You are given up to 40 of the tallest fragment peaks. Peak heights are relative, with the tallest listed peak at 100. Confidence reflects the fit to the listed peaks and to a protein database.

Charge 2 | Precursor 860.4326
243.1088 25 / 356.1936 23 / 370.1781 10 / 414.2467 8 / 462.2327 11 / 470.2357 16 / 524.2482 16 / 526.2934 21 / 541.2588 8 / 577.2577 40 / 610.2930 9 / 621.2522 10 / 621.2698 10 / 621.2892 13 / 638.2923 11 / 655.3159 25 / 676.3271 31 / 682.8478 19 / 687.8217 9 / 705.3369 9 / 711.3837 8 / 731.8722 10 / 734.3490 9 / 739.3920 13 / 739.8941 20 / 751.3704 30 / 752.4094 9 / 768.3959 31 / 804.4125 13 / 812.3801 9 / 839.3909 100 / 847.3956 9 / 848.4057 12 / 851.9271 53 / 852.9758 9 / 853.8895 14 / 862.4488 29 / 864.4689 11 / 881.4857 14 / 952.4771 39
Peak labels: 462.2327: y4, 577.2577: y5 +D, 676.3271: y6 +V, 839.3909: y7 +Y, 952.4771: y8 +I, 682.8478: y12 2+, 739.3920: y13 2+ +L, 243.1088: b2 +NQ, 356.1936: b3 +L, 470.2357: b4 +N, 655.3159: b6 +AN, 768.3959: b7 +L, 881.4857: b8 +I, 524.2482: b5-NH3, 638.2923: b6-NH3, 751.3704: b7-NH3, 864.4689: b8-NH3, 851.9271: precursor-NH3 2+, 739.8941: y13 2+ iso1
Peptide: NQLNANLIYVDATDR
Match confidence: 0.99
Mods: none | Mass error: -4.7 ppm | Share of listed intensity explained: 69% | Cleavages seen: 9 of 14 | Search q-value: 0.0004 | Neutral mass: 1718.851 Da

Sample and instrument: Taxonomy: Phocaeicola dorei CL02T00C15. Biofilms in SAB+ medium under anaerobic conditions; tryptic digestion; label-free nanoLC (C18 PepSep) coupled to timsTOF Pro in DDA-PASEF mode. The sample: strain: CL02T00C15; medium: SAB+ broth. Digestion of the proteins employed trypsin. Spectra were acquired on timsTOF Pro.